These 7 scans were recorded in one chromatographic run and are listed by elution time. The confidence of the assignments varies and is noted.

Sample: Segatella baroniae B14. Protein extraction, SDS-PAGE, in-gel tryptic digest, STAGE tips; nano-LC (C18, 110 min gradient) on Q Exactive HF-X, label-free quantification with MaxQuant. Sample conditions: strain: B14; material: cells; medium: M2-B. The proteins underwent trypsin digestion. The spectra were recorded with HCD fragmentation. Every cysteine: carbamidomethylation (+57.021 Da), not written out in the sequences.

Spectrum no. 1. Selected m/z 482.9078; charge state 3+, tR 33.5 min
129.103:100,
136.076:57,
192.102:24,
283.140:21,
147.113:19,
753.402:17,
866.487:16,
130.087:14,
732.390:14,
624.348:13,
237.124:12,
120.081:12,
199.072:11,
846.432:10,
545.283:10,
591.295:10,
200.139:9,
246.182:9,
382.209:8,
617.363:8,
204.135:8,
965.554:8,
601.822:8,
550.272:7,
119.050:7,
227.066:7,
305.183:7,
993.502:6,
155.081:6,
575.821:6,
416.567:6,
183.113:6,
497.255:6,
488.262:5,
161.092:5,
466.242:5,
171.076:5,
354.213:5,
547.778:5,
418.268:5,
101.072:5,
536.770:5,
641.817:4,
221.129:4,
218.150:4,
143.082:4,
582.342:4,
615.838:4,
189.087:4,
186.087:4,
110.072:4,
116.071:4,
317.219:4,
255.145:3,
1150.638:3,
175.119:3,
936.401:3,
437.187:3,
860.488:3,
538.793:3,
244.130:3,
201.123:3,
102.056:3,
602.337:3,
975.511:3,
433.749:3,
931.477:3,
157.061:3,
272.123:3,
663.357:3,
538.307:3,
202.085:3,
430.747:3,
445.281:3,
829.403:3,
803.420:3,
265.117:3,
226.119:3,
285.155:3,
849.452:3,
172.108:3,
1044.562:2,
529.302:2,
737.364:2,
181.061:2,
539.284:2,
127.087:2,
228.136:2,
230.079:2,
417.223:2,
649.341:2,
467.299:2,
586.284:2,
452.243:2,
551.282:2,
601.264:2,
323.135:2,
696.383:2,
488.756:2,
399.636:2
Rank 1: YTSTFNDKNEVK as its M+1 isotope
Assignment confidence: high, 90%
Lower-ranked matches: none close
Mods: none; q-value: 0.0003; Species: Segatella baroniae; Order taken from the database: K8-E10
Peak identities:
129.103	y1-H2O
136.076	Y immonium
147.113	y1
130.087	y1-NH3
732.390	y6
237.124	a2
120.081	F immonium
846.432	y7
591.295	y10++
246.182	y2
617.363	y5
993.502	y8
497.255	y8++
547.778	y9++
641.817	y11++
102.056	E immonium
829.403	y7-NH3
265.117	b2

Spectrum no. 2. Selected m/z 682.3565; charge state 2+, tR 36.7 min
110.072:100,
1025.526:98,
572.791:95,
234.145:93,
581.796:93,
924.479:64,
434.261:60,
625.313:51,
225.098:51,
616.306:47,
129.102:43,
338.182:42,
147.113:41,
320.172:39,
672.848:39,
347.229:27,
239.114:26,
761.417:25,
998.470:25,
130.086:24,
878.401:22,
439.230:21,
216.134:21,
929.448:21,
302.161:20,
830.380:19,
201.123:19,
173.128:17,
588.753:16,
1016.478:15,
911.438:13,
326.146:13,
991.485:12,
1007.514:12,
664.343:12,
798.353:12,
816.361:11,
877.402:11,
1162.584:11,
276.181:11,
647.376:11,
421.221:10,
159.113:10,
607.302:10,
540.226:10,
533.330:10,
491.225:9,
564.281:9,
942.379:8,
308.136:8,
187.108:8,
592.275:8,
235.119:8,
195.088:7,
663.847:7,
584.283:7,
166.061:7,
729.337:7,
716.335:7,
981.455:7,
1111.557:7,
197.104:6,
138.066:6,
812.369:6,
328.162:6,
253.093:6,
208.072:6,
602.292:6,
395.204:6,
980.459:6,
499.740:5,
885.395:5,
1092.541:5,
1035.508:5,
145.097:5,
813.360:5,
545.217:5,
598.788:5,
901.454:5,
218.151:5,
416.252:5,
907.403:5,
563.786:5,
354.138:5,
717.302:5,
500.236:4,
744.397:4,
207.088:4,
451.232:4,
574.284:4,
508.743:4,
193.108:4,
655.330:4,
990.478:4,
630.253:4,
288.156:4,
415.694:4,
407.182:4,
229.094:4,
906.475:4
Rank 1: ISHTYNNVSLSK as its M+1 isotope
Assignment confidence: very high, 99%
Lower-ranked matches: none close
Mods: none; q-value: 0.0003; Species: Segatella baroniae; Order taken from the database: none
Peak identities:
110.072	H immonium
1025.526	y9
572.791	y10-H2O++
234.145	y2
581.796	y10++
924.479	y8
434.261	y4
625.313	y11++
225.098	internal-SH
616.306	y11-H2O++
129.102	y1-H2O
338.182	b3
147.113	y1
320.172	b3-H2O
672.848	p-H2O++
347.229	y3
239.114	internal-HT
761.417	y7
998.470	b9-H2O
130.086	y1-NH3
439.230	b4
216.134	y2-H2O
929.448	b8
830.380	b7
201.123	b2
173.128	a2
1016.478	b9
911.438	b8-H2O
326.146	internal-SHT
1007.514	y9-H2O
1162.584	y10
647.376	y6
421.221	b4-H2O
159.113	internal-VS-CO
533.330	y5
491.225	internal-YNNV
308.136	internal-SHT-H2O
187.108	internal-VS
584.283	b5-H2O
716.335	b6
1111.557	b10-H2O
197.104	internal-SH-CO
812.369	b7-H2O
328.162	internal-NNV
602.292	b5
499.740	b9-H2O++
813.360	b7-NH3
901.454	a8
416.252	y4-H2O
207.088	internal-SH-H2O
508.743	b9++
288.156	internal-SLS
415.694	b7++
407.182	b7-NH3++
229.094	internal-NN
906.475	y8-H2O

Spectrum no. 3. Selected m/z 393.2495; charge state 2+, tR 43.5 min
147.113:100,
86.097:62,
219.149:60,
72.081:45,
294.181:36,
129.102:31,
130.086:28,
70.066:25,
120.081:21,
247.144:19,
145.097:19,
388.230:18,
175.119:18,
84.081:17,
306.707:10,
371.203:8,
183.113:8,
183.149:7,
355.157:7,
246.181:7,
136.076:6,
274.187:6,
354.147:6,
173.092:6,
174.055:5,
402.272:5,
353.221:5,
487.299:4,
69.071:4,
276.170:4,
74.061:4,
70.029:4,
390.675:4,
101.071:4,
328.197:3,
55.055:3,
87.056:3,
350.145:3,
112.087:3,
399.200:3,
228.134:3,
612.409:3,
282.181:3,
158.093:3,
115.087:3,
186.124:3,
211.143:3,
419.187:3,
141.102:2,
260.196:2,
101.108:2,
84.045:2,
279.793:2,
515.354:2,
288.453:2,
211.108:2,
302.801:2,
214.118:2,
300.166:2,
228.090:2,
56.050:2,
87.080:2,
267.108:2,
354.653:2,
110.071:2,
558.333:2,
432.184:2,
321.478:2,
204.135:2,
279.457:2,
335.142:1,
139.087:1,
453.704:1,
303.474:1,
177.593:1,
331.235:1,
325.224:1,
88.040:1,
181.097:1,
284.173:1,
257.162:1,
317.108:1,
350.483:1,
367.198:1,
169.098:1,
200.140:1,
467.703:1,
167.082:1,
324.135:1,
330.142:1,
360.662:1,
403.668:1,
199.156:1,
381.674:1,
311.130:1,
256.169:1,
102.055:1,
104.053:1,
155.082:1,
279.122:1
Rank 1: TAPIAALK as its M+1 isotope
Assignment confidence: very high, 99%
Lower-ranked matches: none close
Mods: none; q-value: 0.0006; Species: Segatella baroniae; Order taken from the database: T1-A2
Peak identities:
147.113	y1
86.097	L/I immonium
129.102	y1-H2O
130.086	y1-NH3
70.066	P immonium
145.097	a2
84.081	K-NH3 immonium
306.707	y6++
173.092	b2
402.272	y4
74.061	a1
612.409	y6
282.181	internal-API
260.196	y2
101.108	K immonium
515.354	y5
331.235	y3
155.082	b2-H2O

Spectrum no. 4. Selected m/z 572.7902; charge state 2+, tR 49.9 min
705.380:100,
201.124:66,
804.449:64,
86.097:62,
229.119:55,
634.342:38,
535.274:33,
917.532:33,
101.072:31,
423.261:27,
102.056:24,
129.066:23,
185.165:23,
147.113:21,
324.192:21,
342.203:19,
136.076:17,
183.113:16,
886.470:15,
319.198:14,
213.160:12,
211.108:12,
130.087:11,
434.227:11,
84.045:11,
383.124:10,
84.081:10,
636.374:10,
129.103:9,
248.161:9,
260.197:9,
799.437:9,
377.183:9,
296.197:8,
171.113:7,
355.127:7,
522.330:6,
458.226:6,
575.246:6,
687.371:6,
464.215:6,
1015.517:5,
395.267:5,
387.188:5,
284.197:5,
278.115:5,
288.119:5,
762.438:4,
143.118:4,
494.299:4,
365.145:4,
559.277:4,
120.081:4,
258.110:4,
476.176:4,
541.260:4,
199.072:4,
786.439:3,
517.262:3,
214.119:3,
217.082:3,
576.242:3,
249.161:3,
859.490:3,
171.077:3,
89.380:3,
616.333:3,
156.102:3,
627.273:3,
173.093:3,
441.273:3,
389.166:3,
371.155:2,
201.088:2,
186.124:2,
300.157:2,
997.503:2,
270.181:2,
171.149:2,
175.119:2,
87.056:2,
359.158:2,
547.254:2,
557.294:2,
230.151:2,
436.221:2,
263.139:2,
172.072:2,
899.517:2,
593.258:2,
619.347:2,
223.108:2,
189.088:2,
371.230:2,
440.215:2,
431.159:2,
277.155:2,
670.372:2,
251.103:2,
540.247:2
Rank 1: GAESYNVYIK as its M+1 isotope
Assignment confidence: very high, 99%
Lower-ranked matches: none close
Mods: none; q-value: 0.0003; Species: Segatella baroniae; Order taken from the database: G1-A2
Peak identities:
86.097	L/I immonium
101.072	a2
423.261	y3
102.056	E immonium
129.066	b2
147.113	y1
136.076	Y immonium
886.470	y7
130.087	y1-NH3
84.045	E-H2O immonium
84.081	K-NH3 immonium
636.374	y5
129.103	y1-H2O
260.197	y2
799.437	y6
377.183	internal-YNV
522.330	y4
464.215	internal-SYNV
1015.517	y8
288.119	internal-AES
365.145	internal-SYN
258.110	b3
997.503	y8-H2O
87.056	N immonium
619.347	y5-NH3
540.247	internal-YNVY

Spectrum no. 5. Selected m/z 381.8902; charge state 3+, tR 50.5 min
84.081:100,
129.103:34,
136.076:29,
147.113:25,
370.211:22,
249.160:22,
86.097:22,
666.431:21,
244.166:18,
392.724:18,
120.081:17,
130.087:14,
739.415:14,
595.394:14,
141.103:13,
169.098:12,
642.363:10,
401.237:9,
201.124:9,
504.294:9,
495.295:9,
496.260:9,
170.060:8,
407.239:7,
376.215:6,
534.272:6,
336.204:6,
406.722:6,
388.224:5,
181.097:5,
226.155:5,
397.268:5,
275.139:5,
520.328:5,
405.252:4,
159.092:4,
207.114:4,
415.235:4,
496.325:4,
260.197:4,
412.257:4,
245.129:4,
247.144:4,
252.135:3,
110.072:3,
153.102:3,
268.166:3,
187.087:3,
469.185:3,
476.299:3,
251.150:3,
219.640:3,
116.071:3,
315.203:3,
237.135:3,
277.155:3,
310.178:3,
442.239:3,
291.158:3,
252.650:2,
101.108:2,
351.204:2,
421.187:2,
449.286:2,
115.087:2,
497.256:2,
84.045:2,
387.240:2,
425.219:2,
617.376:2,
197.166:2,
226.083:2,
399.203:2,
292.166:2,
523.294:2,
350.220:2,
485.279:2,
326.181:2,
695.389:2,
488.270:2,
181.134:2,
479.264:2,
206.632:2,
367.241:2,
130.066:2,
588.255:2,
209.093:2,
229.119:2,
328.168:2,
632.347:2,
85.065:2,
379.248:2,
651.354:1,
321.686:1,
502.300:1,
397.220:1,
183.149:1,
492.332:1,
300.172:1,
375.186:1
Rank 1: KYLPFT[Dehydrated]PAPK
Assignment confidence: high, 90%
Lower-ranked matches: none close
Mods: dehydration on T6; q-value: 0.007; Species: Segatella baroniae; Order taken from the database: K1-Y2
Peak identities:
84.081	K-NH3 immonium
129.103	y1-H2O
136.076	Y immonium
147.113	y1
370.211	y7++
86.097	L/I immonium
244.166	y2
120.081	F immonium
130.087	y1-NH3
739.415	y7
642.363	y6
495.295	y5
496.260	internal-PFT[Dehydrated]PA
376.215	p-NH3+++
406.722	b7-NH3++
388.224	b3-NH3
226.155	y2-H2O
275.139	b2-NH3
405.252	b3
415.235	b7++
412.257	y4
247.144	y7+++
252.135	internal-T[Dehydrated]PA
315.203	y3
442.239	b8-NH3++
101.108	a1
387.240	b3-H2O
425.219	internal-PFT[Dehydrated]P
399.203	internal-FT[Dehydrated]PA
292.166	b2
485.279	b4-NH3
206.632	y4++
328.168	internal-PFT[Dehydrated]
632.347	b5-NH3
321.686	y6++
502.300	b4

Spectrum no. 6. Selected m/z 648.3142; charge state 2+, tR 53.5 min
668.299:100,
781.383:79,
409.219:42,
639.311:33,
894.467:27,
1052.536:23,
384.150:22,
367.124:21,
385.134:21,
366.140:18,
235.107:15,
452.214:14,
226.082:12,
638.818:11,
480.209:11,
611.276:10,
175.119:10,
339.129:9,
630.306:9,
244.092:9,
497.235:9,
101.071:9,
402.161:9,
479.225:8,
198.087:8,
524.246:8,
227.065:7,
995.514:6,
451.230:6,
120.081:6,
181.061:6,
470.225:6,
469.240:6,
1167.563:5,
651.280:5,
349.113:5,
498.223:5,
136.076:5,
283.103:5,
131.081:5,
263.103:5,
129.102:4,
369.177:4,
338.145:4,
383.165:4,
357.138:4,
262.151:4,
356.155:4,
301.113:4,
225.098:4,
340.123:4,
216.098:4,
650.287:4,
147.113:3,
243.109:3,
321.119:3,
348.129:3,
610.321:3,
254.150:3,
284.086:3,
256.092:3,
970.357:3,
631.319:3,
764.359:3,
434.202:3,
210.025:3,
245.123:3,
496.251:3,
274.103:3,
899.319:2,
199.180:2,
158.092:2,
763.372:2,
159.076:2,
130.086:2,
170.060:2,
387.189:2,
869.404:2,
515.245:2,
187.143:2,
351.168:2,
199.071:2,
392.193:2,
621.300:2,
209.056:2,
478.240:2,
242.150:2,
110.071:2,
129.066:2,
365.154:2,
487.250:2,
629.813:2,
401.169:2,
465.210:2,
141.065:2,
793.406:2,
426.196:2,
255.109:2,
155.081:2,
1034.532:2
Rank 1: QN[Deamidated]GTIIGSDFSR
Assignment confidence: very high, 99%
Lower-ranked matches: none close
Mods: deamidation on N2; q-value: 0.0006; Species: Segatella baroniae; Order taken from the database: none
Peak identities:
668.299	y6
781.383	y7
409.219	y3
639.311	p-H2O++
894.467	y8
1052.536	y10
384.150	b4-H2O
385.134	b4-NH3
235.107	internal-FS
226.082	b2-H2O
611.276	y5
175.119	y1
244.092	b2
497.235	b5-H2O
101.071	a1
402.161	b4
524.246	y4
227.065	b2-NH3
995.514	y9
120.081	F immonium
1167.563	y11
498.223	b5-NH3
283.103	b3-H2O
131.081	internal-GT-CO
263.103	internal-DF
262.151	y2
301.113	b3
216.098	a2
650.287	y6-H2O
610.321	b6-H2O
284.086	b3-NH3
256.092	internal-N[Deamidated]GT-H2O
764.359	y7-NH3
245.123	y2-NH3
274.103	internal-N[Deamidated]GT
158.092	y1-NH3
763.372	y7-H2O
159.076	internal-GT
387.189	internal-N[Deamidated]GTI
869.404	b9-H2O
515.245	b5
392.193	y3-NH3
487.250	a5
141.065	internal-GT-H2O
1034.532	y10-H2O

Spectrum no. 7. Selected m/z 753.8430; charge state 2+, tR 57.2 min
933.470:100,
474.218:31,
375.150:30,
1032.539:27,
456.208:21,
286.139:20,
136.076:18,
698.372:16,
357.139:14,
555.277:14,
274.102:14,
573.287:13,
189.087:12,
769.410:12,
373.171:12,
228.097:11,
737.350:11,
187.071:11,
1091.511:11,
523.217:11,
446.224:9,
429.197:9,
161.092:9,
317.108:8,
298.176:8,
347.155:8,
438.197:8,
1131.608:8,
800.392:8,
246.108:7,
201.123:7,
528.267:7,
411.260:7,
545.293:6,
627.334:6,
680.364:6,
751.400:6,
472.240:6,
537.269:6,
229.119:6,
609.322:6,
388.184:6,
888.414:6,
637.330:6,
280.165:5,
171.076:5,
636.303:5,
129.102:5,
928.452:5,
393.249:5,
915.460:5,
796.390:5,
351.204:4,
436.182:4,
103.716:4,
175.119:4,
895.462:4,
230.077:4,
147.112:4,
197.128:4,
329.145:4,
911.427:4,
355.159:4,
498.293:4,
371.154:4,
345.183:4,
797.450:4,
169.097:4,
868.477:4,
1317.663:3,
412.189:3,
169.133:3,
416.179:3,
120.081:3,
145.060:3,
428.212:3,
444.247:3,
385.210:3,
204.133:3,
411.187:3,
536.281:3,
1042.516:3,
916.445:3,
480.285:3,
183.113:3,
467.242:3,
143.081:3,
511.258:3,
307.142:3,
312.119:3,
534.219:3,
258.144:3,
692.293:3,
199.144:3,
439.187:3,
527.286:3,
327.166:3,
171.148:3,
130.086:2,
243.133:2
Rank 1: SN[Deamidated]NVYQYTNAFGK
Assignment confidence: low, 60%
Lower-ranked matches: SNN[Deamidated]VYQYTNAFGK - very low, 30%
The fragments leave the site open.
Species: Segatella baroniae
Peak identities, assuming the first:
136.076	Y immonium
1091.511	y9
317.108	b3
800.392	y7
388.184	a4
637.330	y6
129.102	y1-H2O
928.452	y8
351.204	y3
147.112	y1
911.427	y8-NH3
416.179	b4
120.081	F immonium
204.133	y2
536.281	y5
130.086	y1-NH3